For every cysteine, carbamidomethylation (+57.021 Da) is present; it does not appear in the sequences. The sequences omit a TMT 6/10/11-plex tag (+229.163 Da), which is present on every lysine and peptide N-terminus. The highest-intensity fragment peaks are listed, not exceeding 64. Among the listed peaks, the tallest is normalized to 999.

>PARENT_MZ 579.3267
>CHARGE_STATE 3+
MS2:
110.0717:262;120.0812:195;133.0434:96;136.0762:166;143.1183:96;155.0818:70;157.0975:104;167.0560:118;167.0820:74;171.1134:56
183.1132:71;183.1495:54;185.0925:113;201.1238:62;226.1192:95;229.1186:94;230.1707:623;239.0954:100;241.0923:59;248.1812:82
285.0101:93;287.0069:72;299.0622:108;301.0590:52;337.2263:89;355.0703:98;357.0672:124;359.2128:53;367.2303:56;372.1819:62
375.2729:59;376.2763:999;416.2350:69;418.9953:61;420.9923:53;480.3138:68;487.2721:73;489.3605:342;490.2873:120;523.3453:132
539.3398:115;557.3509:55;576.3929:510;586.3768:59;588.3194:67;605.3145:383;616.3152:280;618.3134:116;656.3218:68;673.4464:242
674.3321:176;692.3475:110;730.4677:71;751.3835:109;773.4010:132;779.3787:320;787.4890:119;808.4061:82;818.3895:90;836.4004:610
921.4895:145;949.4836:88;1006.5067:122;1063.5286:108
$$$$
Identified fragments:
376.2763 y1
489.3605 y2
576.3929 y3
673.4464 y4
337.2263 y4^2
730.4677 y5
787.4890 y6
416.2350 y11^3
490.2873 b2
605.3145 b3
692.3475 b4
779.3787 b5
836.4004 b6
949.4836 b7
1006.5067 b8
1063.5286 b9
674.3321 b4-H2O
818.3895 b6-H2O
751.3835 a5
808.4061 a6
921.4895 a7
143.1183 int(GL-CO)
155.0818 int(GP)
157.0975 int(PS-CO)
167.0820 int(PS-H2O)
171.1134 int(GL)
183.1132 int(SI-H2O)
185.0925 int(PS)
201.1238 int(SI)
136.0762 immonium Y
230.1707 tag ion
What it could be:
* PYN(+0.98)SSGLGGPSIK: 0.99
Modified residues: deamidation on N3; Chemical formula: C72[13C]8H128N16[15N]2O24; Precursor error: +1.4 ppm; Bonds covered: 11 of 12; Source protein: Voltage-gated inwardly rectifying potassium channel KCNH2 (Kcnh2, O35219); Location: 598-610; Organism: Mus musculus; Precursor neutral mass: 1734.958 Da

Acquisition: The sample derives from Mus musculus. Recorded for this sample: strain: C57BL/6J; material: pancreatic islets.